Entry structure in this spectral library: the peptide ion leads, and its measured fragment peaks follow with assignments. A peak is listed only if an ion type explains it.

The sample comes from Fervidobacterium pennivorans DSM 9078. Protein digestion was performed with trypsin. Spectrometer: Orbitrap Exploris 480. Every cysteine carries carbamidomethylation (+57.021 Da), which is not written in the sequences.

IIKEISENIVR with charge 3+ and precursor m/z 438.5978
129.113:14 imm. R,158.092:16 y1-NH3,175.119:100 y1
199.181:59 a2,227.175:17 b2,257.160:17 y2-NH3
274.187:62 y2,387.270:32 y3,456.319:11 a4
484.306:22 b4,501.315:64 y4,512.287:12 b9-NH3^2+
535.795:17 y9-NH3^2+,544.307:33 y9^2+,630.360:27 y5
717.383:40 y6,813.453:10 y7-NH3,830.472:38 y7
942.485:19 y8-NH3,959.514:70 y8
Assignment confidence: 0.99